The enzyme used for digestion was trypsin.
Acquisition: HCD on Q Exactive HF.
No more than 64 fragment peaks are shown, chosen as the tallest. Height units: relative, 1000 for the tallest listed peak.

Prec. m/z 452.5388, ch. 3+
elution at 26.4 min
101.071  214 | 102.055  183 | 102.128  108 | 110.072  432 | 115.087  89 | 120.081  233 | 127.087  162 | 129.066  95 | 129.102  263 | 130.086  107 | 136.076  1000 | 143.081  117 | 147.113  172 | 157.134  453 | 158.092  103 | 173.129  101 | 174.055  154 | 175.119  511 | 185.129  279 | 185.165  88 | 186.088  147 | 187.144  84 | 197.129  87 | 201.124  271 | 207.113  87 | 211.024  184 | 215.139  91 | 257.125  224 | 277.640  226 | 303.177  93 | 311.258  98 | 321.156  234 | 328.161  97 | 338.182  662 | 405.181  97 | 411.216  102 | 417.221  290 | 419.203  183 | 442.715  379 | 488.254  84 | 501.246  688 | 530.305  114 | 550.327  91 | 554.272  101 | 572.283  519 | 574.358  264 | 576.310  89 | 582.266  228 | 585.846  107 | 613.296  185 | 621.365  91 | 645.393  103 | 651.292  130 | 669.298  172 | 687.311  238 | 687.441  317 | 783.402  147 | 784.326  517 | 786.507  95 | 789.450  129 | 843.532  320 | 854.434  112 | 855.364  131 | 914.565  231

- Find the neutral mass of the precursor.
  In daltons, 1354.595, from (m/z − 1.00728) × 3.

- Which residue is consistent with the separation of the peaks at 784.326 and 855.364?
  The two peaks differ by 71.038; this matches alanine (A), residue mass 71.037.

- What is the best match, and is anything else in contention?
  FRDYSDAYYR
Probability: 99%

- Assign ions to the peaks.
  175.119 y(1), 338.182 y(2), 501.246 y(3), 572.283 y(4), 687.311 y(5), 419.203 b(3), 582.266 b(4), 669.298 b(5), 784.326 b(6), 855.364 b(7), 158.092 y(1)-NH3, 321.156 y(2)-NH3, 554.272 y(4)-H2O, 651.292 b(5)-H2O, 120.081 imm F, 136.076 imm Y
Likely interfering peptide: IAAGQAGVIAEVKK (3+), giving 147.113 y(1), 185.129 b(2), 574.358 y(5), 687.441 y(6), 786.507 y(7), 843.532 y(8), 914.565 y(9)